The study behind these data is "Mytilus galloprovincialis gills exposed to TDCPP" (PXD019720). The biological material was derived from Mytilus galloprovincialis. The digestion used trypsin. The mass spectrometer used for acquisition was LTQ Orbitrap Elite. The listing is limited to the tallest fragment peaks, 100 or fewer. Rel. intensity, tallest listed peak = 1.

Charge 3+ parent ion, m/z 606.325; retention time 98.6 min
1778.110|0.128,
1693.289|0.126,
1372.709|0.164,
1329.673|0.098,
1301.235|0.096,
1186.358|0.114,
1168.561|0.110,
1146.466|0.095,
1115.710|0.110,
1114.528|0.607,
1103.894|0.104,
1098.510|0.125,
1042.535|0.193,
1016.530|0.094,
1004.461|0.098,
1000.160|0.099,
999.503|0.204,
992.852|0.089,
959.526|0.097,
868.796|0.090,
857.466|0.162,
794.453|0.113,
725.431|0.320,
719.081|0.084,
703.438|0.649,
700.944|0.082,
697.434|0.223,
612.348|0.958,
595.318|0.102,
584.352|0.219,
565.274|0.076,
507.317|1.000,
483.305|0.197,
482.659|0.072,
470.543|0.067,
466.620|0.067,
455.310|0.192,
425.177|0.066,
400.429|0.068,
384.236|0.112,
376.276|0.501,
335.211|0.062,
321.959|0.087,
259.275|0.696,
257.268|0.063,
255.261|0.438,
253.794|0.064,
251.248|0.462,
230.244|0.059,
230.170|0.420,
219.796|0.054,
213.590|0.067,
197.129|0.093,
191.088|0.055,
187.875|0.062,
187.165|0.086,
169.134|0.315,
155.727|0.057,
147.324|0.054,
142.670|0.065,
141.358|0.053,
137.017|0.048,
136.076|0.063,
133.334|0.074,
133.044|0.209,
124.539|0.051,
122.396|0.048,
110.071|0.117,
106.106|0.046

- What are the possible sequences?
  1. RINVELC[Carbamidomethyl]NDPVMK[TMT6plex] (confidence 99%)

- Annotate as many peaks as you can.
  507.317 (y2) | 612.348 (b5) | 703.438 (y4) | 1114.528 (b9) | 376.276 (y1) | 230.170 (tag ion) | 725.431 (b6) | 697.434 (a6) | 584.352 (a5) | 133.044 (imm. C(cam)) | 999.503 (b8) | 483.305 (b4) | 455.310 (a4) | 384.236 (b3) | 595.318 (b5-NH3)

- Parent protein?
  Tektin (MGAL_10B037938, A0A8B6HQ37), residues 400 to 412.

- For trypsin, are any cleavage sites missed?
  The missed-cleavage count is 1, with no cut after R1.